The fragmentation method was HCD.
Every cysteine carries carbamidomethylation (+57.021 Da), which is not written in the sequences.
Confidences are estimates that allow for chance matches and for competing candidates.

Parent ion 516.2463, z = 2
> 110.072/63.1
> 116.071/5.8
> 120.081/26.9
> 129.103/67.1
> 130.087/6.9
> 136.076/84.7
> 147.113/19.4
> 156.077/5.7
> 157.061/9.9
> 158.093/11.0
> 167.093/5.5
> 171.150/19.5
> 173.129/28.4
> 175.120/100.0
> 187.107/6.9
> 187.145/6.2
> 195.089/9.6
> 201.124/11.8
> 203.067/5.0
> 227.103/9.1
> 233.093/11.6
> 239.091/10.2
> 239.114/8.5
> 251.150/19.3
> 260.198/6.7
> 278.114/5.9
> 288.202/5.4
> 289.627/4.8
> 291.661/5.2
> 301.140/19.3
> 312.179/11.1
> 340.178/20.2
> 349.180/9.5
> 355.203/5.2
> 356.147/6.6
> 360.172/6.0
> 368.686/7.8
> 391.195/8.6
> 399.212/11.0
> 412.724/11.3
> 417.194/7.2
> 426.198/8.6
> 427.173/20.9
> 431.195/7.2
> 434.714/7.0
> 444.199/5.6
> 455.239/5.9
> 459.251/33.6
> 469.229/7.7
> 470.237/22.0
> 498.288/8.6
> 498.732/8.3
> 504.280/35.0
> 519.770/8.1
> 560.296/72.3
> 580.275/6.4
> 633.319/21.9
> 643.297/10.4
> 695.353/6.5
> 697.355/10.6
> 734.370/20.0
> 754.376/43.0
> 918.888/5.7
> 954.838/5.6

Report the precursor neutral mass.
Using (m/z − 1.00728) × 2, the mass is 1030.478 Da.

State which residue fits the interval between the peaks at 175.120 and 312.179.
The gap equals 137.059 and corresponds to histidine (H), which has a residue mass of 137.059.

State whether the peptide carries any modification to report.
No, none.

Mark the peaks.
{"imm. H": 110.072, "imm. F": 120.081, "imm. Y": 136.076, "y1-NH3": 158.093, "internal GH-CO": 167.093, "y1": 175.120, "internal GH": 195.089, "internal HT": 239.114, "b2": 278.114, "y2": 312.179, "y5-H2O 2+": 340.178, "y5 2+": 349.180, "y6-H2O 2+": 368.686, "y7-NH3 2+": 426.198, "y7 2+": 434.714, "y3": 459.251, "y4": 560.296, "y5": 697.355, "y6": 754.376}

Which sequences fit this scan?
YNGHTFHR
Probability correct: 0.99

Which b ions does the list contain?
b2.